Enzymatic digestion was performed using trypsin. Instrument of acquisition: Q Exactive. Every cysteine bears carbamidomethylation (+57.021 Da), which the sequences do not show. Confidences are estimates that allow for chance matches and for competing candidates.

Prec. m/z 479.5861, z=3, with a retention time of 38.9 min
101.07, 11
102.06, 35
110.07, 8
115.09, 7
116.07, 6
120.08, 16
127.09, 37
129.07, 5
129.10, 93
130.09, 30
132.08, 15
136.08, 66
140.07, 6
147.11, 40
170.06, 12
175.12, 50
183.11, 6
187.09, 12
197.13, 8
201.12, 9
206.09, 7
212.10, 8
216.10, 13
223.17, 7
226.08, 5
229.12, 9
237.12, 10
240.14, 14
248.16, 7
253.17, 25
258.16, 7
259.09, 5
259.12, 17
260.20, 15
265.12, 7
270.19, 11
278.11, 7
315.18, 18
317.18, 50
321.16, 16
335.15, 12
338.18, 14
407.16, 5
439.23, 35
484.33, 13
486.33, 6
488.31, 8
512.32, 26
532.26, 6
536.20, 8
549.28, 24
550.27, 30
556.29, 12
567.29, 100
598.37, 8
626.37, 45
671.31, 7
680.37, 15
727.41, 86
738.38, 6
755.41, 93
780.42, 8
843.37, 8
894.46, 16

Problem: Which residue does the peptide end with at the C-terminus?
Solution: It is lysine (K).

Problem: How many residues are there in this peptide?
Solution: Residue count: 11.

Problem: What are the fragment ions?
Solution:
y1-H2O	129.10
imm. Y	136.08
y1	147.11
imm. E	102.06
y1-NH3	130.09
y7	894.46
y2	260.20
y6	780.42
NYEE internal	536.20
y4	488.31
a2	258.16
NYE internal	407.16

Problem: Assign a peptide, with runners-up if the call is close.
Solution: VWEKNYEEVIK, probability 98%

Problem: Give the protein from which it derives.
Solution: Putative Se/S carrier protein-like domain-containing protein (TPHV1_150045, A0A0B7GRT9, Treponema phagedenis), residues 46 to 56; it is shared, with other genes numbering 1.

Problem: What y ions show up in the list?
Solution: y1, y2, y4, y6 and y7.